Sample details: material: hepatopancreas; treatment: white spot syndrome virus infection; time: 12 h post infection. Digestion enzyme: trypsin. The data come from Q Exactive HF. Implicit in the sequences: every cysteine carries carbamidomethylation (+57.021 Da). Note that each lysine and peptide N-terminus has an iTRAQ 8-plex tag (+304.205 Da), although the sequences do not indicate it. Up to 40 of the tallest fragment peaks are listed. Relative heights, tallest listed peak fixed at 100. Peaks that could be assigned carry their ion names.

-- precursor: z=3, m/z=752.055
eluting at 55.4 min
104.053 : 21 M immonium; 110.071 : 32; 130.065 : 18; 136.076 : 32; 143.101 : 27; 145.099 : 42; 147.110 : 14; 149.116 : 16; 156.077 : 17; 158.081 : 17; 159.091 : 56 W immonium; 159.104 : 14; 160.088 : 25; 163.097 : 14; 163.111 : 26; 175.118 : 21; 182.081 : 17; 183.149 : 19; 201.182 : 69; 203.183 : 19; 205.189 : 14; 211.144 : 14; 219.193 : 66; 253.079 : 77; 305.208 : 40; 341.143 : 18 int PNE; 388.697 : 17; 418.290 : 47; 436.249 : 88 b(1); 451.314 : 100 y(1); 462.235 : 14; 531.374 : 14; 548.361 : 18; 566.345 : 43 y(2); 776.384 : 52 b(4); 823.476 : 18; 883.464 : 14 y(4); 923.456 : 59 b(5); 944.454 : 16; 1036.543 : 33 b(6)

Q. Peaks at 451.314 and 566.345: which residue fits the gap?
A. The peaks are 115.031 apart, matching aspartate (D) with residue mass 115.027.

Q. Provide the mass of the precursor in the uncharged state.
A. 2253.143 Da, which is the difference m/z − 1.00728 multiplied by 3.

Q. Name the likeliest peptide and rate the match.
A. MPNEFLFTSMWDK [confident, 99%]

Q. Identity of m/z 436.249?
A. For m/z 436.249, the assignment is b(1): the first residue (M), charge 1+.

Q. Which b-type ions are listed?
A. b1, b4, b5 and b6.

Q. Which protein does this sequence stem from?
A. Beta-1,3-glucan binding protein (C7M84_011250, A0A423T1V1), residues 1125 to 1137; number of other genes with the same peptide: 1.

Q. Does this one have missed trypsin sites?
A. No missed sites.